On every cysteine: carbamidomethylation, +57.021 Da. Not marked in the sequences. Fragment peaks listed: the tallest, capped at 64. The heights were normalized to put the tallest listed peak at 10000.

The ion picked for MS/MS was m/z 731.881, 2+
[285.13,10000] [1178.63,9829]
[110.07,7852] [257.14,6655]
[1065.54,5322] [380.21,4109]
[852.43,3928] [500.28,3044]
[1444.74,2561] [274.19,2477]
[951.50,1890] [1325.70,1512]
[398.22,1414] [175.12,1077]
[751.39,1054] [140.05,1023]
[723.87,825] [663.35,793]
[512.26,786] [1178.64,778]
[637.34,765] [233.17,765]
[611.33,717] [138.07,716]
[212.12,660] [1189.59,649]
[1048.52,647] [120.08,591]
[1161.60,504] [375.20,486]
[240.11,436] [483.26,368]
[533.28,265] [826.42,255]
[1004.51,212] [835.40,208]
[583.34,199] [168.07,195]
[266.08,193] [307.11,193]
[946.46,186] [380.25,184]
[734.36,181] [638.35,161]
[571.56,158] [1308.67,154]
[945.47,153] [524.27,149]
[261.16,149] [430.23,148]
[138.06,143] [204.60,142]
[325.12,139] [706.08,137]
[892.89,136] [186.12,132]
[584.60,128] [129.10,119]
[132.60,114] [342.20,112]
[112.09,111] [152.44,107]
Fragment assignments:
- 175.12: y1 +R
- 274.19: y2 +V
- 500.28: y4 +PE
- 637.34: y5 +H
- 751.39: y6 +N
- 852.43: y7 +T
- 951.50: y8 +V
- 1065.54: y9 +N
- 533.28: y9++
- 1178.63: y10 +I
- 1325.70: y11 +F
- 663.35: y11++
- 285.13: b2 +HF
- 398.22: b3 +I
- 512.26: b4 +N
- 611.33: b5 +V
- 826.42: b7 +TN
- 734.36: y6-NH3
- 835.40: y7-NH3
- 1048.52: y9-NH3
- 524.27: y9-H2O++
- 1161.60: y10-NH3
- 1308.67: y11-NH3
- 380.21: b3-H2O
- 945.47: b8-H2O
- 257.14: a2
- 583.34: a5
- 233.17: internal-FI-CO
- 261.16: internal-FI
- 375.20: internal-FIN
- 110.07: immonium H
- 112.09: immonium R-NH3
- 120.08: immonium F
Plausible peptides:
- HFINVTNHPEVR | 99%
PTMs: none; Elemental formula: C65H99N21O18; Source protein: Vitellogenin (NEMVEDRAFT_v1g205229, A7S177); Organism: Nematostella vectensis

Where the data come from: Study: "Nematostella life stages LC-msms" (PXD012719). The sample under study is from Nematostella vectensis. Digest: trypsin. The peptides were measured on Q Exactive. The software merged each recognised isotope cluster into one peak at charge 1.